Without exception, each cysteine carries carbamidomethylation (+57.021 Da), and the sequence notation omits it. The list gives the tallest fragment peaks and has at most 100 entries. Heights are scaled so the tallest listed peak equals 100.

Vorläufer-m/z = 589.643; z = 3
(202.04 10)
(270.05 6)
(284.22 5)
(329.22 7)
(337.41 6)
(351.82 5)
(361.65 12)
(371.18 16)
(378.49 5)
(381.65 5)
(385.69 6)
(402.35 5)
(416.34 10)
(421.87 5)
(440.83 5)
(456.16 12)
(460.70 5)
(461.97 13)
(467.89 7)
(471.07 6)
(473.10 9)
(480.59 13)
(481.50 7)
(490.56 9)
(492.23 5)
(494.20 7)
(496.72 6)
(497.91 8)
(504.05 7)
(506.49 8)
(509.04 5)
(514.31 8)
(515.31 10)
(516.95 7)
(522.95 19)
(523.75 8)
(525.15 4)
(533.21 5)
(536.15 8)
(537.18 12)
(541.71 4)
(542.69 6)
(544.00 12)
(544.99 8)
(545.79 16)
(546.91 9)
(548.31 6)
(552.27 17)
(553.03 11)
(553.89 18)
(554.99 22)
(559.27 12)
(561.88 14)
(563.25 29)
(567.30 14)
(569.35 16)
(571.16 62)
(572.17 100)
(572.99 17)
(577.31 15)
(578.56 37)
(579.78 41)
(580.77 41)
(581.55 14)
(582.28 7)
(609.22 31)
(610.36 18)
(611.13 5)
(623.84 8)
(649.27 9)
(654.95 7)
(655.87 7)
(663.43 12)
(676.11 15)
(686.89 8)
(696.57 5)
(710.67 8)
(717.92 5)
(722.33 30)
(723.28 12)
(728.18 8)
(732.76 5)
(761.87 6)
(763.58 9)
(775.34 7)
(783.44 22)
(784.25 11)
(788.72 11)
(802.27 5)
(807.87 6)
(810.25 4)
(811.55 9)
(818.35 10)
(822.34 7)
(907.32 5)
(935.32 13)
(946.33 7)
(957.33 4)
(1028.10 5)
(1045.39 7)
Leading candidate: SNTITDTVNVLFSEVK
Confidence: probable, 90%
Other candidates: nothing close
Mods: none
Elemental formula: C77H127N19O28
Monoisotopic mass: 1765.9098 Da
Bonds covered: 5 of 15
Protein match: Uncharacterized protein (PMACD_LOCUS7842, A0A821SST4)
Order taken from the database: S1-N2, T3-V8, F12-K16
Interpreted peaks: 202.04 -> b2 | 361.65 -> y6^2 | 579.78 -> b11^2 | 609.22 -> y5 | 722.33 -> y6 | 723.28 -> y6 13C | 783.44 -> y14^2 | 935.32 -> y8 | 946.33 -> b9 | 1045.39 -> b10

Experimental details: The biological source of the sample is Pieris rapae rapae. Experimental condition: health: wild-caught adult male. Protein digestion was performed with trypsin. Instrument: Orbitrap Fusion Lumos, CID. Fragments were measured at unit resolution, so match them within 0.5 m/z.